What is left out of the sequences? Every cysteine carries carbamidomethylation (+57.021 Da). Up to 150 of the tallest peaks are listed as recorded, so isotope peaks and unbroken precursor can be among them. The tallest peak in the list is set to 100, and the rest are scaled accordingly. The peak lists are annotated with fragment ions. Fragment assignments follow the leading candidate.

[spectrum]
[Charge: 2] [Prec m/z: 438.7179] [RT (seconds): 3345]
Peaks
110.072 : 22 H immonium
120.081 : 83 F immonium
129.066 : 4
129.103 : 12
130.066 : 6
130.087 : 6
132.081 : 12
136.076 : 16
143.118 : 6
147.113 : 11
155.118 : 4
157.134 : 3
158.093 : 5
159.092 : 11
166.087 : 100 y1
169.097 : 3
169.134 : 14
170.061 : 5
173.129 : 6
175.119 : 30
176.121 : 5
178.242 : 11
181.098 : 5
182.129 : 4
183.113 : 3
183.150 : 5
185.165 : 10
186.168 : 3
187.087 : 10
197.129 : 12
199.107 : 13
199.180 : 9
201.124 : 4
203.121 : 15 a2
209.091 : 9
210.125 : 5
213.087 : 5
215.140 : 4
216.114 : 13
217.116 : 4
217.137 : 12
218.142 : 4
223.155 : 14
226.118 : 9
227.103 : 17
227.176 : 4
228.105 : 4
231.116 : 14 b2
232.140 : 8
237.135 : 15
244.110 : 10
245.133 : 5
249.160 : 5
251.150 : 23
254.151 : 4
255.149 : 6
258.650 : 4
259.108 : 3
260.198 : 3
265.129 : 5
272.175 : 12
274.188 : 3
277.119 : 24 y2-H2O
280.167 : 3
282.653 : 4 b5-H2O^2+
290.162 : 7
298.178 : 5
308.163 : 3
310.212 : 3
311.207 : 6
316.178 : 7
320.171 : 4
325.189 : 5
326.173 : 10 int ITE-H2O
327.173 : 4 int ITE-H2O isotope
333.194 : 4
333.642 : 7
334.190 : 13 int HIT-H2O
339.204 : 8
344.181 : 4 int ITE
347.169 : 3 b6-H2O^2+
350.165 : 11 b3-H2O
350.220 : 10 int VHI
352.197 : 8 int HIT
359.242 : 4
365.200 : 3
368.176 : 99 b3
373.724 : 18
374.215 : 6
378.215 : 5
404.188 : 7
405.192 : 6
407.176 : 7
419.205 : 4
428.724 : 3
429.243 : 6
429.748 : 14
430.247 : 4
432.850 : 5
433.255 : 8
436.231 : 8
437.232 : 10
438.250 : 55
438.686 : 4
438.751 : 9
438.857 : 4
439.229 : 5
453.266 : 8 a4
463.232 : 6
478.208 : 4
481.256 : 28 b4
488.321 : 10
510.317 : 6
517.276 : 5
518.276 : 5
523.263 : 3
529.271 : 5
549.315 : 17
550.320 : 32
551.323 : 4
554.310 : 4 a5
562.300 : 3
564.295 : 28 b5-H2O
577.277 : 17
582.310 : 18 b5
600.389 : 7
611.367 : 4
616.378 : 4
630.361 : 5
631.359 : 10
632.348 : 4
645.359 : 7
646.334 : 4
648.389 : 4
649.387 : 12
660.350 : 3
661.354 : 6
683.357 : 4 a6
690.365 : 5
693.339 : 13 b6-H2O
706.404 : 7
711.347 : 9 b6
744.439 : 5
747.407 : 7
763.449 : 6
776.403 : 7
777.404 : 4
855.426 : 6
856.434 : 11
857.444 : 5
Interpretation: MVHITEF, probability 0.90
Modified residues: none
Chemical formula: C40H61N9O11S
Mass error: +0.1 ppm
Matched intensity: 36%
Cleavages seen: 5 of 6
Protein match: Putative sulfite reductase-associated electron transfer protein DsrK (Moth_1606, Q2RI27)
Location: 367-373
Taxon: Moorella thermoacetica
Measured neutral mass: 875.421 Da
Termini: one end was not made by the enzyme

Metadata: Species of origin: Moorella thermoacetica ATCC 39073. The sample: strain: ATCC 39073. The proteins underwent trypsin digestion. Measured on Orbitrap Fusion Lumos (HCD).